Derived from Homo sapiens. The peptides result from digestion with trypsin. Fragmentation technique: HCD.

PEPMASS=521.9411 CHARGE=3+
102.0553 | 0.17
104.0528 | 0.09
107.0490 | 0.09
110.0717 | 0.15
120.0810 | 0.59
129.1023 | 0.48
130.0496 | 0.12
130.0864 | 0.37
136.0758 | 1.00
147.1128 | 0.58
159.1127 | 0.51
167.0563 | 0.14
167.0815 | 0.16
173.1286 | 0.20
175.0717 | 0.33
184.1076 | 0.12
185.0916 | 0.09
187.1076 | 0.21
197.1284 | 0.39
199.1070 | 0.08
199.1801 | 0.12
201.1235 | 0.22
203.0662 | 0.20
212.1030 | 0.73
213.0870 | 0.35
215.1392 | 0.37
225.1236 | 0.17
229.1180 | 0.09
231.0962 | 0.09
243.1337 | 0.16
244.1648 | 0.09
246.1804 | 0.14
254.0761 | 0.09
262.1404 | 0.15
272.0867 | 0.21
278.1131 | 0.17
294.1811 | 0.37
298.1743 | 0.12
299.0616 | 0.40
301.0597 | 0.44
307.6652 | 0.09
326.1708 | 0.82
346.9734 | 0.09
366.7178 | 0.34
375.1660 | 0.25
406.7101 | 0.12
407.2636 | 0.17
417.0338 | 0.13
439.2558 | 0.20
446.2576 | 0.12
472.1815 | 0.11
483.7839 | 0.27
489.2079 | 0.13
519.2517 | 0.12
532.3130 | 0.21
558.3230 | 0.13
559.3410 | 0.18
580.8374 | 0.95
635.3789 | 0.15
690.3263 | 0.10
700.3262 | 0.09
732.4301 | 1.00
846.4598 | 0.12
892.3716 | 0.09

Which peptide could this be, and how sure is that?
ELTPNYNPDIIFK (99%)

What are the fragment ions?
y6 732.43
immonium Y 136.08
b3-H2O 326.17
immonium F 120.08
y1 147.11
y1-H2O 129.10
y2 294.18
a2 215.14
y1-NH3 130.09
y6^2 366.72
int. PNY 375.17
int. PDII 439.26
y3 407.26
a1 102.06
b2-H2O 225.12
b2 243.13
y5 635.38
int. PNYN 489.21
b6-H2O 700.33

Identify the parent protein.
Indian hedgehog protein (IHH, Q14623), residues 80 to 92 (shared; other genes: 1).

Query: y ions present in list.
y1, y2, y3, y5 and y6.

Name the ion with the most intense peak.
m/z 732.4301 is y6: the last 6 residues (PDIIFK), charge 1+.